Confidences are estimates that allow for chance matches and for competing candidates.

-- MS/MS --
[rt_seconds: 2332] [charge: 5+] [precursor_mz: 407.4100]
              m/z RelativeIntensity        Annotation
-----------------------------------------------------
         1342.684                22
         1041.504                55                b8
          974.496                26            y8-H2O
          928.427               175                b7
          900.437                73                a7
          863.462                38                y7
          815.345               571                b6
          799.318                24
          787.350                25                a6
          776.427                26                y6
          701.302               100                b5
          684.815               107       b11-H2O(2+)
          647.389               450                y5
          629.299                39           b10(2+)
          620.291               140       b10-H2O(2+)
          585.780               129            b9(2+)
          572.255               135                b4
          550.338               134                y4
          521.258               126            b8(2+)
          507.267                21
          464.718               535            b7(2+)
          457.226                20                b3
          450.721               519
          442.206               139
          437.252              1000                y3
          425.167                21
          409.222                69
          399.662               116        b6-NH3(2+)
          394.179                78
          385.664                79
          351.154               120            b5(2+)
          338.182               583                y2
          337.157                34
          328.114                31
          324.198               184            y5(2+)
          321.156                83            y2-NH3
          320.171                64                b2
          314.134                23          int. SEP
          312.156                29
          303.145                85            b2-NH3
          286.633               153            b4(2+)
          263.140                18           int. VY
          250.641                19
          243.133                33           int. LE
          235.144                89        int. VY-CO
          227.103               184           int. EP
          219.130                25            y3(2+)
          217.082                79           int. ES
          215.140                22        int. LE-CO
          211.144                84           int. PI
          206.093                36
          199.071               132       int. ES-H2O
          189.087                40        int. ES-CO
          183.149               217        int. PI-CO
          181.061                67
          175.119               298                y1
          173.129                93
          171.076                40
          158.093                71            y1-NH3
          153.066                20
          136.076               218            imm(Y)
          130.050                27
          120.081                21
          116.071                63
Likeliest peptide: YRHDENILESEPIVYR
Probability: 90%
Mods: none
Chemical formula: C90H137N25O29
Intensity explained: 82%
Protein's organism: Homo sapiens
Measured neutral mass: 2032.014 Da
Order taken from the database: Y1-R2

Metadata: Material from Homo sapiens was analysed. Digest: trypsin. Fragmentation type: HCD.